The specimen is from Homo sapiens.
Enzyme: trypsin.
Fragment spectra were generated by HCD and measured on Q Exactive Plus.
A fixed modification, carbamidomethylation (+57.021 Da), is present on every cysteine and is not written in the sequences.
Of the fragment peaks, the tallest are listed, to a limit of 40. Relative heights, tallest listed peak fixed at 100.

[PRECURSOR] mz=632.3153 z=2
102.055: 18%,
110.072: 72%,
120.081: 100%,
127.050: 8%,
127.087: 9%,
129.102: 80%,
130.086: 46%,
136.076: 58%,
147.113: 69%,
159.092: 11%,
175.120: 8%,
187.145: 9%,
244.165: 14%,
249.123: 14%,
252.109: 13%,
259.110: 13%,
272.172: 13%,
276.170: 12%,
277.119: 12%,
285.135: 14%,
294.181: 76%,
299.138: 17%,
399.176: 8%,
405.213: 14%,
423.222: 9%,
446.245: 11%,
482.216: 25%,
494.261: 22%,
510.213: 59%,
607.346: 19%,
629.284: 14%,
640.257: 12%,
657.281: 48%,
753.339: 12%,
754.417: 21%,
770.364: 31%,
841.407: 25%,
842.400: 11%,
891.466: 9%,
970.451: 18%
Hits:
#1 (fo)-MVNHFIAEFK | 90%
PTMs: formylation on the N-terminus
Precursor error: +3.4 ppm
Intensity explained: 85%
Bond coverage: 8 of 9
Protein match: Heat shock cognate 71 kDa protein (HSPA8, P11142)
Position in protein: 237-246
Neutral mass: 1262.616 Da
Order not shown by the fragments: M1-V2
Peak annotations:
102.055: 18% (imm E),
110.072: 72% (imm H),
120.081: 100% (imm F),
127.050: 8% (unassigned),
127.087: 9% (unassigned),
129.102: 80% (y1-H2O),
130.086: 46% (y1-NH3),
136.076: 58% (unassigned),
147.113: 69% (y1),
159.092: 11% (unassigned),
175.120: 8% (unassigned),
187.145: 9% (unassigned),
244.165: 14% (unassigned),
249.123: 14% (internal-EF-CO),
252.109: 13% (internal-NH),
259.110: 13% (b2),
272.172: 13% (unassigned),
276.170: 12% (y2-H2O),
277.119: 12% (internal-EF),
285.135: 14% (internal-HF),
294.181: 76% (y2),
299.138: 17% (unassigned),
399.176: 8% (internal-NHF),
405.213: 14% (y3-H2O),
423.222: 9% (y3),
446.245: 11% (y7^2),
482.216: 25% (a4),
494.261: 22% (y4),
510.213: 59% (b4),
607.346: 19% (y5),
629.284: 14% (a5),
640.257: 12% (b5-NH3),
657.281: 48% (b5),
753.339: 12% (b6-NH3),
754.417: 21% (y6),
770.364: 31% (b6),
841.407: 25% (b7),
842.400: 11% (unassigned),
891.466: 9% (y7),
970.451: 18% (b8)